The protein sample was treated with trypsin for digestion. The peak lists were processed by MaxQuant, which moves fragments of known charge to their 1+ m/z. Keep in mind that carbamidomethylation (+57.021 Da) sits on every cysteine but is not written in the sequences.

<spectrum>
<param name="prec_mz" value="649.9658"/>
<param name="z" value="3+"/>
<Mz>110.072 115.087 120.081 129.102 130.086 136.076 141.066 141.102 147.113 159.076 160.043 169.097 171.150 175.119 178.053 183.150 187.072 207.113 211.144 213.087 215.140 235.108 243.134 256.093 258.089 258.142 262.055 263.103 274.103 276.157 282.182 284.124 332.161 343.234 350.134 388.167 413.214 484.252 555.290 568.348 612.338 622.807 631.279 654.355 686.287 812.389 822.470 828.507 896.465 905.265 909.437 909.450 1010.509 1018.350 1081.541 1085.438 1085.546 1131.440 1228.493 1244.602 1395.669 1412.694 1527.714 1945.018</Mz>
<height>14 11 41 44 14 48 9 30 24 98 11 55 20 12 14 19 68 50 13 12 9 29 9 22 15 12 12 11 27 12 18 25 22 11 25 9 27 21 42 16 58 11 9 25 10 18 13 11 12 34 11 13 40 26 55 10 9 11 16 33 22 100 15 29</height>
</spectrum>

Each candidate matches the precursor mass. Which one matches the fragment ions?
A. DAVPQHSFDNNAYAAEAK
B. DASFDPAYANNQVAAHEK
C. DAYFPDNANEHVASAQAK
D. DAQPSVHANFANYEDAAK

Select B (DASFDPAYANNQVAAHEK).

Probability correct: 99%
Interpreted peaks:
147.11 y1
276.16 y2
413.21 y3
207.11 y3²⁺
484.25 y4
555.29 y5
654.36 y6
896.47 y8
1010.51 y9
1081.54 y10
1244.60 y11
622.81 y11²⁺
1412.69 y13
1527.71 y14
187.07 b2
274.10 b3
129.10 y1-H2O
130.09 y1-NH3
258.14 y2-H2O
1395.67 y13-NH3
256.09 b3-H2O
686.29 b7-H2O
159.08 a2
141.10 int(PA-CO)
169.10 int(PA)
213.09 int(DP)
235.11 int(SF)
263.10 int(FD)
284.12 int(DPA)
332.16 int(PAY)
350.13 int(SFD)
110.07 immonium H
120.08 immonium F
136.08 immonium Y